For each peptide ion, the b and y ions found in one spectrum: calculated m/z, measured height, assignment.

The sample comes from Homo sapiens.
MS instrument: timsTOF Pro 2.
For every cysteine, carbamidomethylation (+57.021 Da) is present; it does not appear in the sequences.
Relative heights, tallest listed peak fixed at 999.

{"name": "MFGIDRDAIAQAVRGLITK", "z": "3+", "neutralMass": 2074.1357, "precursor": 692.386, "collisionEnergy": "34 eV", "peak_mz": [248.160, 279.116, 361.245, 429.282, 510.253, 531.350, 545.771, 678.404, 687.451, 756.454, 772.904, 786.520, 801.414, 813.968, 857.557, 857.956, 870.510, 899.021, 906.414, 914.499, 965.022, 972.555, 985.615, 1019.498, 1056.652, 1090.535], "y": [567, 808, 99, 687, 843, 503, 708, 779, 418, 836, 248, 545, 680, 701, 999, 680, 283, 850, 404, 730, 645, 815, 553, 539, 71, 404], "assignment": ["y2", "b2", "y3", "y8 2+", "b9 2+", "y5", "b10 2+", "y13 2+", "y6", "y14 2+", "b14 2+", "y7", "b15 2+", "y15 2+", "y8", "b16 2+", "y16 2+", "y17 2+", "b8", "b17 2+", "b18 2+", "y18 2+", "y9", "b9", "y10", "b10"]}

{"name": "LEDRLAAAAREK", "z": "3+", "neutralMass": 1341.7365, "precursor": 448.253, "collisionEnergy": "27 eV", "peak_mz": [349.695, 493.299, 503.294, 514.262, 534.301, 550.812, 574.331, 598.823, 615.333, 627.346, 645.368, 698.383, 716.405, 769.420, 829.489], "y": [288, 891, 538, 273, 307, 822, 573, 484, 999, 423, 403, 546, 304, 211, 223], "assignment": ["b6 2+", "y9 2+", "y4", "b4", "b10 2+", "y10 2+", "y5", "b11 2+", "y11 2+", "b5", "y6", "b6", "y7", "b7", "y8"]}

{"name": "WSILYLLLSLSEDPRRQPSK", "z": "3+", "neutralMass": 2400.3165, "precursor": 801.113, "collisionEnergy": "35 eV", "peak_mz": [274.119, 387.203, 434.759, 459.256, 500.287, 600.310, 663.350, 700.368, 756.910, 776.434, 813.452, 868.511, 869.994, 889.518, 951.526, 1008.068, 1064.610, 1108.126], "y": [467, 384, 231, 266, 262, 375, 414, 87, 680, 454, 397, 244, 441, 214, 999, 436, 445, 393], "assignment": ["b2", "b3", "y7 2+", "y4", "b4", "y10 2+", "b5", "y12 2+", "y13 2+", "b6", "y14 2+", "y7", "y15 2+", "b7", "y16 2+", "y17 2+", "y18 2+", "y19 2+"]}

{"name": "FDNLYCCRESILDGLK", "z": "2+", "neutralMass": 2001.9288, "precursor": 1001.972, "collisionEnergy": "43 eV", "peak_mz": [317.218, 377.146, 545.329, 653.293, 745.445, 973.354, 1129.455, 1458.614, 1686.725], "y": [863, 921, 786, 999, 727, 485, 495, 437, 485], "assignment": ["y3", "b3", "y5", "b5", "y7", "b7", "b8", "b11", "b13"]}

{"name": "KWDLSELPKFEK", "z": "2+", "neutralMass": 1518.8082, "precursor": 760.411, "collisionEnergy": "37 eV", "peak_mz": [315.182, 423.224, 430.208, 543.293, 551.319, 630.325, 648.372, 759.367, 761.456, 872.451, 969.504, 977.530, 1090.614, 1097.599, 1205.641, 1373.710, 1391.721], "y": [79, 619, 500, 999, 817, 793, 602, 959, 738, 420, 87, 753, 373, 301, 555, 412, 753], "assignment": ["b2", "y3", "b3", "b4", "y4", "b5", "y5", "b6", "y6", "b7", "b8", "y8", "y9", "b9", "y10", "b11", "y11"]}

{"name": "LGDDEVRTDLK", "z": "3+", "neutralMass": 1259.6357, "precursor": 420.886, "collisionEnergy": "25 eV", "peak_mz": [260.197, 286.140, 430.745, 476.271, 488.259, 501.230, 545.772, 574.283, 629.278, 632.373, 731.441, 860.484, 975.511, 1001.453], "y": [576, 284, 474, 279, 580, 415, 745, 999, 305, 309, 224, 440, 343, 940], "assignment": ["y2", "b3", "y7 2+", "y4", "y8 2+", "b9 2+", "y9 2+", "y10 2+", "b6", "y5", "y6", "y7", "y8", "b9"]}

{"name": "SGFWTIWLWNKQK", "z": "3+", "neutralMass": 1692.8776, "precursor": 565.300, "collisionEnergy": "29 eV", "peak_mz": [292.129, 478.208, 501.780, 517.309, 558.322, 608.846, 701.885, 703.389, 775.419, 803.930, 816.473, 1002.552, 1115.636], "y": [685, 706, 999, 970, 200, 685, 878, 585, 521, 663, 578, 64, 314], "assignment": ["b3", "b4", "y7 2+", "y4", "y8 2+", "y9 2+", "y10 2+", "y5", "y11 2+", "y12 2+", "y6", "y7", "y8"]}

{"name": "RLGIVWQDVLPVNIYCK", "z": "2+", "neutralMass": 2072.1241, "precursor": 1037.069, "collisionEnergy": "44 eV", "peak_mz": [307.143, 470.207, 725.446, 893.455, 1180.684, 1603.932], "y": [999, 538, 544, 250, 506, 493], "assignment": ["y2", "y3", "b6", "y7", "b10", "b14"]}

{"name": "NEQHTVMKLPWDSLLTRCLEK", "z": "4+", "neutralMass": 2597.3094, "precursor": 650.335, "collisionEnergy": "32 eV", "peak_mz": [276.155, 372.151, 389.239, 509.210, 541.277, 560.313, 589.803, 610.258, 617.827, 709.326, 710.866, 740.356, 759.393, 806.419, 815.935, 840.367, 879.982, 968.462, 1032.587, 1081.546, 1517.778], "y": [471, 564, 515, 404, 999, 777, 586, 266, 577, 391, 493, 373, 315, 315, 502, 195, 555, 519, 355, 155, 226], "assignment": ["y2", "b3", "y3", "b4", "b9 2+", "y9 2+", "b10 2+", "b5", "y10 2+", "b6", "y11 2+", "b12 2+", "y12 2+", "y6", "y13 2+", "b7", "y14 2+", "b8", "y8", "b9", "y12"]}

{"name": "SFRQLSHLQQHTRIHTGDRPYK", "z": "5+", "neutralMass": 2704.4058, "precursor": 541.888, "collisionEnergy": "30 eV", "peak_mz": [360.195, 391.209, 418.717, 428.725, 485.267, 519.267, 543.788, 549.296, 563.330, 632.352, 672.363, 678.357, 681.855, 719.383, 732.379, 735.378, 740.892, 804.921, 836.426, 856.442, 868.951, 935.501, 1014.535, 1225.644], "y": [780, 603, 593, 999, 593, 515, 677, 588, 416, 484, 557, 349, 801, 687, 666, 354, 942, 219, 161, 281, 453, 255, 416, 328], "assignment": ["b6 2+", "b3", "y7 2+", "b7 2+", "b8 2+", "b4", "y9 2+", "b9 2+", "y4", "b5", "y11 2+", "y5", "b11 2+", "b6", "b12 2+", "y6", "y12 2+", "y13 2+", "y7", "b7", "y14 2+", "b15 2+", "b17 2+", "b10"]}

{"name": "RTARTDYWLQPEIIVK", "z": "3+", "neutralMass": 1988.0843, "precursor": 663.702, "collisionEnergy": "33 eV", "peak_mz": [246.181, 359.265, 472.349, 525.759, 582.301, 646.331, 698.445, 759.378, 815.920, 826.503, 872.462, 921.997, 939.587, 1050.512, 1163.596], "y": [409, 283, 716, 722, 572, 999, 523, 764, 650, 355, 373, 470, 644, 138, 337], "assignment": ["y2", "y3", "y4", "b8 2+", "b9 2+", "b10 2+", "y6", "b12 2+", "b13 2+", "y7", "b14 2+", "b15 2+", "y8", "b8", "b9"]}